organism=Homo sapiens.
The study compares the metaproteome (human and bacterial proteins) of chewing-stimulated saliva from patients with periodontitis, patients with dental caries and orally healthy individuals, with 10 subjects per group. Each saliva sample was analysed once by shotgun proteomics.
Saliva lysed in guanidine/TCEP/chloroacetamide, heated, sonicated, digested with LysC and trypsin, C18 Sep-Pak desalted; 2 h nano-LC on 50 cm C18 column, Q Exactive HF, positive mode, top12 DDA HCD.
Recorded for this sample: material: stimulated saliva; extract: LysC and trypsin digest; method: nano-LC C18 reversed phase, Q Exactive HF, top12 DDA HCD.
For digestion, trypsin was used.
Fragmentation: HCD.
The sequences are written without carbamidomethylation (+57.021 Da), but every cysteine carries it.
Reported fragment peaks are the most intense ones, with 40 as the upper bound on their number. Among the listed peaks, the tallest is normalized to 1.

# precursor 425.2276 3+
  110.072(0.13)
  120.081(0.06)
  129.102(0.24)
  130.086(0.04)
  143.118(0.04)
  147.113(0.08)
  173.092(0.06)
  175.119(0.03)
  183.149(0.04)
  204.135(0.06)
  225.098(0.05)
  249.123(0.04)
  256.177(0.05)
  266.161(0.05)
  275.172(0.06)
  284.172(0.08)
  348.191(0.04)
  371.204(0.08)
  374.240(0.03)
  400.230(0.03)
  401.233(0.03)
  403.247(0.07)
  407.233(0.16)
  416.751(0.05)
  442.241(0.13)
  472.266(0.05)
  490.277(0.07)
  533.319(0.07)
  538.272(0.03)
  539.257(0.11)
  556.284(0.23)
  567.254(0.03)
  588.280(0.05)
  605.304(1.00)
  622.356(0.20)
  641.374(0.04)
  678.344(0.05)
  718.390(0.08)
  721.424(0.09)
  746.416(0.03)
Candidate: RVFSDINASHK
Est. probability: 99%
Runners-up: -
Formula: C55H88N18O17; Theoretical neutral mass: 1272.6575 Da; Precursor error: +2.7 ppm; Explained intensity: 70%; Bond coverage: 9 of 10; Organism: Homo sapiens; Order taken from the database: R1-V2
Assignments:
* 605.30 = b5
* 129.10 = y1-H2O
* 556.28 = y5
* 110.07 = imm. H
* 442.24 = y4
* 539.26 = y5-NH3
* 371.20 = y3
* 284.17 = y2
* 718.39 = b6
* 147.11 = y1
* 403.25 = b3
* 490.28 = b4
* 120.08 = b2-NH3^2+
* 266.16 = y2-H2O
* 472.27 = b4-H2O
* 256.18 = b2
* 225.10 = SH internal
* 588.28 = b5-NH3
* 130.09 = y1-NH3
* 538.27 = y5-H2O